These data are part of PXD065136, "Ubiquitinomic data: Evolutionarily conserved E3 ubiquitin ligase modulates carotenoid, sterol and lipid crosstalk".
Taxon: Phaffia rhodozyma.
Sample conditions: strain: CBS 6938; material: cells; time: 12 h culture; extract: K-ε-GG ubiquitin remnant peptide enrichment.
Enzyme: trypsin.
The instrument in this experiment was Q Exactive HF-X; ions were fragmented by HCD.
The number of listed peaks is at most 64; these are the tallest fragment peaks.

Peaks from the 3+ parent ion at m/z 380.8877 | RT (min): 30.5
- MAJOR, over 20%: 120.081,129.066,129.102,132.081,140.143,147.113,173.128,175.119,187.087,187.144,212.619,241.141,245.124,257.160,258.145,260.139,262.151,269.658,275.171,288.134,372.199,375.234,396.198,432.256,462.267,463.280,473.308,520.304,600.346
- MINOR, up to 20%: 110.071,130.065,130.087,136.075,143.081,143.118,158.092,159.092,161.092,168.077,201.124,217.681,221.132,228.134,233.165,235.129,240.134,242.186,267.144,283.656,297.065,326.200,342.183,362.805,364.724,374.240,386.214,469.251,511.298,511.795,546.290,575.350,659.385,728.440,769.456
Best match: TNRPPLSISR [0.99]
Formula: C48H85N17O15; Monoisotopic mass: 1139.6411 Da; Error: +0.1 ppm; Intensity explained: 26%; Backbone bonds with an ion: 9 of 9; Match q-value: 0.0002; Protein match: 60s ribosomal protein l18 (A0A0F7SM17); Protein positions: 114-123; Residues the ladder does not order: none
Annotated peaks:
m/z 175.119: y1
m/z 262.151: y2
m/z 375.234: y3
m/z 462.267: y4
m/z 575.350: y5
m/z 769.456: y7
m/z 463.280: y8(2+)
m/z 520.304: y9(2+)
m/z 372.199: b3
m/z 469.251: b4
m/z 235.129: b4(2+)
m/z 283.656: b5(2+)
m/z 158.092: y1-17
m/z 245.124: y2-17
m/z 511.298: y9-18(2+)
m/z 511.795: y9-17(2+)